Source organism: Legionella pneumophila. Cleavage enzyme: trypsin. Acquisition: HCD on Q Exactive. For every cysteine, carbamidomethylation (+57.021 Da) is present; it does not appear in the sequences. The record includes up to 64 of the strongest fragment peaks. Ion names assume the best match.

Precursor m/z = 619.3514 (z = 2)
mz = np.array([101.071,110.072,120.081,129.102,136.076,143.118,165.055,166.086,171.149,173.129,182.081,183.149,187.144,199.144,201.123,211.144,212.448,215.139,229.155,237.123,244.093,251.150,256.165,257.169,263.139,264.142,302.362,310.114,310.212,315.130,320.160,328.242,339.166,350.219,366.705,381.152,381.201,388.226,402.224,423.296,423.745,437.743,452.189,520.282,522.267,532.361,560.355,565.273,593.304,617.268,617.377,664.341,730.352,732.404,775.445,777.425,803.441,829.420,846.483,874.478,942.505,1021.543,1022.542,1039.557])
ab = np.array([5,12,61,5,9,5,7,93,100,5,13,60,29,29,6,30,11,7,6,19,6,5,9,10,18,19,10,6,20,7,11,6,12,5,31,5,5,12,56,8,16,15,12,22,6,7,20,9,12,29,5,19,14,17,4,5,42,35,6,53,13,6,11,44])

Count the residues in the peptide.
Residue count: 12.

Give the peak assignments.
171.149,a2
166.086,y1
120.081,Imm-F
183.149,int PI-CO
1039.557,y10
829.420,y8
211.144,int PI
199.144,b2
617.268,y6
520.282,y10^2
310.212,int VPI
560.355,int PIVIH
237.123,y2
730.352,y7
942.505,y9
110.072,Imm-H
423.296,int PIVI
315.130,int GDAA
1021.543,y10-H2O
244.093,int GDA
310.114,int HGD
251.150,int IH
381.152,int HGDA
617.377,int PIVIHG
350.219,int VIH

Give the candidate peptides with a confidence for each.
VVPIVIHGDAAF, probability 99%

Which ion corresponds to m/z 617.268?
The ion observed at m/z 617.268 is y6. It represents the last 6 residues (HGDAAF), charge 1+.

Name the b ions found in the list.
b2.

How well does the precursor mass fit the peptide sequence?
+1.3 ppm, based on a calculated m/z of 619.3506.